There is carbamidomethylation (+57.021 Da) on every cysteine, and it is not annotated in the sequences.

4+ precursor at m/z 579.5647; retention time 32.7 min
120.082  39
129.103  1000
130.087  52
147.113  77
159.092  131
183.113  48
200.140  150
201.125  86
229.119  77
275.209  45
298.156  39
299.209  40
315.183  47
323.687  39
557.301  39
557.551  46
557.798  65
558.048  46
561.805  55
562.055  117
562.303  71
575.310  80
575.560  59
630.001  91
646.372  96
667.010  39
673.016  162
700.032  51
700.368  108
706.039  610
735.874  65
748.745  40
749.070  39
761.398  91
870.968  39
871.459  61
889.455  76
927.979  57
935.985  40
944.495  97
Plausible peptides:
1. AKVEFNIRKPNEGADGQWKK | near certain
Modified residues: none | Elemental formula: C103H163N31O30 | Calculated mass: 2314.2182 Da | Matched intensity: 82% | Source protein: SERPINE1 mRNA-binding protein 1 (SERBP1, Q8NC51) | Position in protein: 302-321 | Precursor neutral mass: 2314.230 Da | Residues whose order the peaks leave open: N6-E12, G13-A14, G16-Q17
Peak annotations: 120.082 = immonium F; 129.103 = y1-H2O; 130.087 = y1-NH3; 147.113 = y1; 159.092 = immonium W; 183.113 = b2-NH3; 200.140 = b2; 201.125 = internal-VE-CO; 229.119 = internal-VE; 275.209 = y2; 299.209 = b3; 315.183 = internal-WK; 323.687 = y5²⁺; 557.301 = b15³⁺; 561.805 = y19⁴⁺; 562.055 = y19⁴⁺ M+1; 562.303 = y19⁴⁺ M+2; 630.001 = y16³⁺; 646.372 = y5; 673.016 = y17³⁺; 706.039 = y18³⁺; 761.398 = y6; 870.968 = y15²⁺; 889.455 = y8; 927.979 = b17²⁺; 935.985 = y16-NH3²⁺; 944.495 = y16²⁺

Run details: The origin of the sample is Homo sapiens. Proteolysis: trypsin. Spectra were acquired by HCD fragmentation.